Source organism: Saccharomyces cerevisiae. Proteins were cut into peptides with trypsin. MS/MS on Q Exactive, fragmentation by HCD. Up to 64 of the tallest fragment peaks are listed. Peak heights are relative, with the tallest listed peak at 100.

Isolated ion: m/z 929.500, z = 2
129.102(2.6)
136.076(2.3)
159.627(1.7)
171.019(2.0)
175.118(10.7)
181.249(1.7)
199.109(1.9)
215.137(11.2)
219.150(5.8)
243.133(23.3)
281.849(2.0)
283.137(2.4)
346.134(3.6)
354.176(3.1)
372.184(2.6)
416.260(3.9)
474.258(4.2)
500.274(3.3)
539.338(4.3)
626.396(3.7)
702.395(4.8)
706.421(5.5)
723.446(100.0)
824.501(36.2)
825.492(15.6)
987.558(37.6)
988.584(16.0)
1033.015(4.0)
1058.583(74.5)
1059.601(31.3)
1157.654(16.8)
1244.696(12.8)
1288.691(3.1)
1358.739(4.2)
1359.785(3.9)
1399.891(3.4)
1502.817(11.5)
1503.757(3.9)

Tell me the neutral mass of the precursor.
1856.985 Da, which is the difference m/z − 1.00728 multiplied by 2.

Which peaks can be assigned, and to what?
175.118 -> y1 +R, 416.260 -> y4 +GAI, 626.396 -> y6 +PI, 723.446 -> y7 +P, 824.501 -> y8 +T, 987.558 -> y9 +Y, 1058.583 -> y10 +A, 1157.654 -> y11 +V, 1244.696 -> y12 +S, 1358.739 -> y13 +N, 243.133 -> b2 +LE, 500.274 -> b5 +IGS, 706.421 -> y7-17, 215.137 -> a2, 199.109 -> int(TP), 346.134 -> int(GSNS), 372.184 -> int(IGSN), 136.076 -> immonium Y

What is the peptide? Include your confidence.
1. LEIGSNSVAYTPPIGAIR: very likely

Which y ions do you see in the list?
y1, y4, y6, y7, y8, y9, y10, y11, y12 and y13.

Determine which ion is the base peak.
The ion observed at m/z 723.446 is y7. It represents the last 7 residues (PPIGAIR), charge 1+.

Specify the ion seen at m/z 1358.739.
The ion y13 accounts for m/z 1358.739: the last 13 residues (NSVAYTPPIGAIR), charge 1+.